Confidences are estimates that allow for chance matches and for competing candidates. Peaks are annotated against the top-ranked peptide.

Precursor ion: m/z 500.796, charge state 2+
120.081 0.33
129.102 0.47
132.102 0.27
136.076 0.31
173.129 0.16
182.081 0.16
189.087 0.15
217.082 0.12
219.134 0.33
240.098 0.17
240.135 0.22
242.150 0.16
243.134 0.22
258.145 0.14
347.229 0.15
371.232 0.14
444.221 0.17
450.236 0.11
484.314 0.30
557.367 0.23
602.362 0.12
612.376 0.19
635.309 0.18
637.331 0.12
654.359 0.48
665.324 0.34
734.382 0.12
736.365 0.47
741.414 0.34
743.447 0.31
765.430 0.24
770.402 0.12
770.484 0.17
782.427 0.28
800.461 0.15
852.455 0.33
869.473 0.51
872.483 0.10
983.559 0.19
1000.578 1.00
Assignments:
- y1 +L, 132.102
- y2 +S, 219.134
- y3 +K, 347.229
- y5 +PI, 557.367
- y6 +W, 743.447
- y7 +E, 872.483
- b2 +KE, 258.145
- b3 +W, 444.221
- b5 +PI, 654.359
- b2-H2O, 240.135
- b5-NH3, 637.331
- b6-NH3, 765.430
- b7-NH3, 852.455
- precursor, 1000.578
Match: KEWPIKSL (0.99)
Modifications: none | Calculated mass: 999.5753 Da | Bonds covered: 6 of 7

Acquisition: The analysed material came from Homo sapiens. Conditions of this sample: material: primary tumor tissue (large intestine); clinical group: colorectal adenocarcinoma; extract: HLA class I peptides (W6/32 immunoprecipitation). Measurement was carried out with no protease digestion. What were the spectra measured on? Orbitrap Ascend.